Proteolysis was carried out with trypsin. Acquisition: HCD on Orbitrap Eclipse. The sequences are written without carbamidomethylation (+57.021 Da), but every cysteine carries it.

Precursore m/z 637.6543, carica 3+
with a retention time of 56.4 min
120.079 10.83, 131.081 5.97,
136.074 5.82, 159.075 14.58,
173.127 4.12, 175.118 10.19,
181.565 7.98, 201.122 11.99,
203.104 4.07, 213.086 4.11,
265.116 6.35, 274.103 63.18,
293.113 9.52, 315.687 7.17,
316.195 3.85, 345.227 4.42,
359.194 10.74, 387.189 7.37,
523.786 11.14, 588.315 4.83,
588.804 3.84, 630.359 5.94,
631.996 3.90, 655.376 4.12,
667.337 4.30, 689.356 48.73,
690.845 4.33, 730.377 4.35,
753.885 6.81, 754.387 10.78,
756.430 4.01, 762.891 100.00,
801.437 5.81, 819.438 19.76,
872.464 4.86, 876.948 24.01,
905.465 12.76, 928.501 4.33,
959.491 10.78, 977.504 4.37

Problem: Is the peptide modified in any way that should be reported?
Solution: No modification to report.

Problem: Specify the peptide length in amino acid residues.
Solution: 17 residues.

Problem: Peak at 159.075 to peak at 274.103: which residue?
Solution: That is a gap of 115.028, so it matches aspartate (D) (residue mass 115.027).

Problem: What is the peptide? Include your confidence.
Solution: TGDIFTTETSIDREGLR
Certainty: very high

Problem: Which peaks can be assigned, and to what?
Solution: [(175.118, "y1 +R"), (345.227, "y3 +GL"), (630.359, "y5 +RE"), (315.687, "y5++"), (523.786, "y9++"), (588.315, "y10++ +E"), (689.356, "y12++ +TT"), (762.891, "y13++ +F"), (819.438, "y14++ +I"), (876.948, "y15++ +D"), (905.465, "y16++ +G"), (159.075, "b2 +TG"), (274.103, "b3 +D"), (387.189, "b4 +I"), (928.501, "y8-NH3"), (753.885, "y13-H2O++"), (754.387, "y13-NH3++"), (131.081, "a2"), (359.194, "a4"), (201.122, "internal SI"), (203.104, "internal TT"), (120.079, "imm(F)")]

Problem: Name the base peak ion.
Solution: You are looking at y13++ at m/z 762.891, which corresponds to the last 13 residues (FTTETSIDREGLR), charge 2+.

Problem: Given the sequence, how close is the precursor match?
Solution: With a calculated m/z of 637.6533, the error comes to +1.5 ppm.

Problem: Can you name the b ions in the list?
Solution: b2, b3 and b4.